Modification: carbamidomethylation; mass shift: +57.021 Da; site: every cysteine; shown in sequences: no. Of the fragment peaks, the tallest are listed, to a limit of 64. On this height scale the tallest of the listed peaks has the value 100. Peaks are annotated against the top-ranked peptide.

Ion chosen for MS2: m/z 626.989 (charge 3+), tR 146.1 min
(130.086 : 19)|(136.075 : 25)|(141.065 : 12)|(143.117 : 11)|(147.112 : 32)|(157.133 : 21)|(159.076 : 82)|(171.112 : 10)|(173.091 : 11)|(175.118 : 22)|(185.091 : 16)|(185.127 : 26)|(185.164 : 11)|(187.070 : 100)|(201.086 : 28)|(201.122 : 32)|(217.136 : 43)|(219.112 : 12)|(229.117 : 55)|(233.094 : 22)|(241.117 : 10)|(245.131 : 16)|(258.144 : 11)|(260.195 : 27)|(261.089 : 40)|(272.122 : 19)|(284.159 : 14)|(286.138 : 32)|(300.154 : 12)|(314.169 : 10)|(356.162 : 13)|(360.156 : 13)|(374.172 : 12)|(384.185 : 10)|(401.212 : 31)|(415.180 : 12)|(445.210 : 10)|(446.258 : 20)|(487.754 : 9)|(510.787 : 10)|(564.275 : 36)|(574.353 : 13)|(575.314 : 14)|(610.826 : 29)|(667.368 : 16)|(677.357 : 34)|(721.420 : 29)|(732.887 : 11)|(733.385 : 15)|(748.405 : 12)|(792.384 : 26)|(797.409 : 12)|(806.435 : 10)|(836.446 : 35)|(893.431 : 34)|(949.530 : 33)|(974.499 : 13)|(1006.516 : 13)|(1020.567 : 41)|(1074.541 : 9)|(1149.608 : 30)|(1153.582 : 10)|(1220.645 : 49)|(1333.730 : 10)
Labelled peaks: 130.086 y1-17; 143.117 AV-28 internal; 147.112 y1; 157.133 IA-28 internal; 159.076 a2; 171.112 AV internal; 173.091 AE-28 internal; 185.127 IA internal; 187.070 b2; 201.086 AE internal; 201.122 VE-28 internal; 217.136 MI-28 internal; 229.117 VE internal; 233.094 EM-28 internal; 245.131 MI internal; 258.144 a3; 260.195 y2; 261.089 EM internal; 272.122 AEA internal; 286.138 b3; 300.154 AVE internal; 314.169 IAE internal; 356.162 EMI-18 internal; 360.156 VEM internal; 374.172 EMI internal; 415.180 b4; 445.210 EMIA internal; 446.258 y4; 510.787 y9(2+); 574.353 y5; 610.826 y11(2+); 667.368 y12(2+); 721.420 y6; 732.887 y13(2+); 733.385 y13(2+) 13C; 797.409 y14(2+); 836.446 y7; 949.530 y8; 1020.567 y9; 1149.608 y10; 1220.645 y11; 1333.730 y12
Shortlist:
1) DAVEMIAEALDFKGEIK (prob. 0.99)
Theoretical neutral mass: 1877.9445 Da
Intensity explained: 74%
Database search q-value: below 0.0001
Order not fixed by the main ion series: D1-A2, G14-E15

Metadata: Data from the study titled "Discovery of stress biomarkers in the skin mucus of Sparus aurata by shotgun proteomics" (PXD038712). The biological source of the sample is Sparus aurata. Digestion: trypsin. Data were collected on Q Exactive.